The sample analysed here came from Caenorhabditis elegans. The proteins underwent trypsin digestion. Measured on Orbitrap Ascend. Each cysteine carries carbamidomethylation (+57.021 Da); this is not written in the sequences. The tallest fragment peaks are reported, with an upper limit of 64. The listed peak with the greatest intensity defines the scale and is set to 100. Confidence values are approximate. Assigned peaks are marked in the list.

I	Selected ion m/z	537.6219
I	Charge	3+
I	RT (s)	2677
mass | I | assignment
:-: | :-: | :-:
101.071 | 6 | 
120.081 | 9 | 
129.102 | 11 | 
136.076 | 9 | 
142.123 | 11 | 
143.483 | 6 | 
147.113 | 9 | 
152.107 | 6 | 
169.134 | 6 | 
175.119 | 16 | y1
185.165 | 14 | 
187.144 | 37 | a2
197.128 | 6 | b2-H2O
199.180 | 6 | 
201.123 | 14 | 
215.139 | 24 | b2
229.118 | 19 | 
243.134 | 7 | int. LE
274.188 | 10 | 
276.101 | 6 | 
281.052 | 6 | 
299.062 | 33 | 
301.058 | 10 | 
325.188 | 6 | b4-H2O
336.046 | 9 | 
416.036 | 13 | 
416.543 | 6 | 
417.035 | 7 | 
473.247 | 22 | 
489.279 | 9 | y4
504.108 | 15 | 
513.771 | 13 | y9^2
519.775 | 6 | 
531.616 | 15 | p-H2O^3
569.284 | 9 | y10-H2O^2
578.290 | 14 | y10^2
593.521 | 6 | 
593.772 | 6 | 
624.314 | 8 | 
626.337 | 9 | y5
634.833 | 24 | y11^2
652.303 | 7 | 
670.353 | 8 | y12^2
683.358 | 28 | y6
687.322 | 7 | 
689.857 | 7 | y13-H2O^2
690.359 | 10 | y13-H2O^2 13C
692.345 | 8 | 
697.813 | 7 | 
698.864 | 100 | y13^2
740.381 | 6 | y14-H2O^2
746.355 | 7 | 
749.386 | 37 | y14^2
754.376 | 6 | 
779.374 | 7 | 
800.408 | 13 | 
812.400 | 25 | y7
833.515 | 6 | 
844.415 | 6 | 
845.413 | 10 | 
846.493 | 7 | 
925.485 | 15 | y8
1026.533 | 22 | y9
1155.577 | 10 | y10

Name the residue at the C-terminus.
Arginine [R].

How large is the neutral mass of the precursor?
1609.844 Da, i.e. (m/z − 1.00728) × 3.

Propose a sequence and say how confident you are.
1. LTGALETLEGHSNLR (0.99)

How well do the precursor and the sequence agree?
A theoretical m/z of 537.6214 puts the error at +0.9 ppm.

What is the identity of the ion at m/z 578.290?
m/z 578.290 = y10^2; the last 10 residues (ETLEGHSNLR), charge 2+.

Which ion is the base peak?
The peak at m/z 698.864 is y13^2: the last 13 residues (GALETLEGHSNLR), charge 2+.

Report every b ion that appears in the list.
b2.